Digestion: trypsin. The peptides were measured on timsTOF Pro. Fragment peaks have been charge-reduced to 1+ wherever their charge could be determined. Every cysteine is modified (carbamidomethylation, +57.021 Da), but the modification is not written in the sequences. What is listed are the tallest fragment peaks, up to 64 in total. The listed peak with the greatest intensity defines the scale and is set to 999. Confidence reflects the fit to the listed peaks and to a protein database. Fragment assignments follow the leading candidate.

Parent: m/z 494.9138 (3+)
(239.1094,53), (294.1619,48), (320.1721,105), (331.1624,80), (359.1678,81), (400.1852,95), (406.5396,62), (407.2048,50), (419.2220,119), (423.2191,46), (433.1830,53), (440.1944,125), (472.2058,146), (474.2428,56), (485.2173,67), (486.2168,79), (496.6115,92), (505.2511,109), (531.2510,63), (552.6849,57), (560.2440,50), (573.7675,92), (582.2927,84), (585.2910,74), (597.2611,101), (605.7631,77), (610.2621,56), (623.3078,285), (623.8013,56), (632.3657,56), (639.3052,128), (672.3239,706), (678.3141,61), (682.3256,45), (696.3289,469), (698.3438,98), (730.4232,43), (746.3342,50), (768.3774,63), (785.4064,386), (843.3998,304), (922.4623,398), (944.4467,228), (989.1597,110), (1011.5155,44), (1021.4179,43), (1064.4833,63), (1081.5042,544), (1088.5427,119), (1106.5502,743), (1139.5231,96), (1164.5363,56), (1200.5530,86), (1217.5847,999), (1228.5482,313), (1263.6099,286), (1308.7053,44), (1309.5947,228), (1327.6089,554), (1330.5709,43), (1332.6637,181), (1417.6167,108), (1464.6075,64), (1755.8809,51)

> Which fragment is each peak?
- y3 +HCR, 472.2058
- y4 +I, 585.2910
- y5 +S, 672.3239
- y6 +L, 785.4064
- y7 +H, 922.4623
- y8 2+ +S, 505.2511
- y9 +P, 1106.5502
- b9, 1011.5155
- y6-NH3, 768.3774
- y9-H2O, 1088.5427
- y10-NH3, 1217.5847
- b3-H2O, 359.1678

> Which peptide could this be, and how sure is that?
FTQPSHLSIHCR [0.99]

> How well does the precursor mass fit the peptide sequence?
Computed m/z 494.9139, giving -0.1 ppm error.

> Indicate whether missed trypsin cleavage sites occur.
Missed cleavages: none.

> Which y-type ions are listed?
y3, y4, y5, y6, y7, y8 and y9.

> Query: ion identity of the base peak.
The identity of the m/z 1217.5847 peak is y10-NH3: the last 10 residues (QPSHLSIHCR), charge 1+ after loss of ammonia.